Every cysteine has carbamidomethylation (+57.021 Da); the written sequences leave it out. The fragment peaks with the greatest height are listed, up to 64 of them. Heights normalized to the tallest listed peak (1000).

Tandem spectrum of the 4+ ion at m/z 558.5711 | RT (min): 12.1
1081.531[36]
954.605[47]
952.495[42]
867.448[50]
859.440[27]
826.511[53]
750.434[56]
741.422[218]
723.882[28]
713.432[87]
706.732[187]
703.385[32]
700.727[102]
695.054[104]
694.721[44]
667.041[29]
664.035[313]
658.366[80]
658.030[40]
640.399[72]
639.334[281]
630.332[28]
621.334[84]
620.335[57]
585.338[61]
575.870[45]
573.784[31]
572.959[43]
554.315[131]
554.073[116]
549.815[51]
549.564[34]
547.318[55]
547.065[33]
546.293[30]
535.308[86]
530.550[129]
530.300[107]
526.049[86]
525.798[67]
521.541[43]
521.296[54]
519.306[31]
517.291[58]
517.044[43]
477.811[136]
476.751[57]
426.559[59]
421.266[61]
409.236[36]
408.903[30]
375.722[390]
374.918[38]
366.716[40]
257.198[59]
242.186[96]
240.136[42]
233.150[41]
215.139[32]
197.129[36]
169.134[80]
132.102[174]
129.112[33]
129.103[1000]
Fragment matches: 132.102 (y(1)), 233.150 (y(2)), 535.308 (y(5)), 750.434 (y(7)), 375.722 (y(7) 2+), 952.495 (y(9)), 476.751 (y(9) 2+), 1081.531 (y(10)), 639.334 (y(12) 2+), 426.559 (y(12) 3+), 703.385 (y(13) 2+), 867.448 (y(16) 2+), 621.334 (y(17) 3+), 664.035 (y(18) 3+), 706.732 (y(19) 3+), 530.300 (y(19) 4+), 242.186 (b(2)), 826.511 (b(7)), 954.605 (b(8)), 477.811 (b(8) 2+), 575.870 (b(10) 2+), 640.399 (b(11) 2+), 741.422 (b(13) 2+), 667.041 (b(18) 3+), 700.727 (b(19) 3+), 215.139 (y(2)-H2O), 517.291 (y(5)-H2O), 366.716 (y(7)-H2O 2+), 630.332 (y(12)-H2O 2+), 554.073 (prec-H2O 4+), 554.315 (prec-NH3 4+), 169.134 (int. PV-CO), 197.129 (int. PV), 257.198 (int. KK), 530.550 (y(19) 4+ isotope)
ID: LKKKQAEKPVESDSKKSSTL [almost certain]
Chemical formula: C96H171N27O33
Calculated monoisotopic mass: 2230.2533 Da
Precursor error: +0.9 ppm
Share of listed intensity explained: 60%
Bond coverage: 12 of 19
Organism: Homo sapiens
Order not shown by the fragments: Q5-E7, P9-V10, S12-D13, S14-K15, K16-S18

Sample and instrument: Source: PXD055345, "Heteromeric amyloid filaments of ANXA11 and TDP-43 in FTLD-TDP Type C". The sample derives from Homo sapiens. Experimental condition: material: prefrontal cortex, sarkosyl-insoluble filament extract; clinical group: FTLD-TDP type C; extract: sarkosyl-insoluble, chymotrypsin digest; fraction: 3. Cleaved with chymotrypsin. MS/MS on Q Exactive Plus, fragmentation by HCD.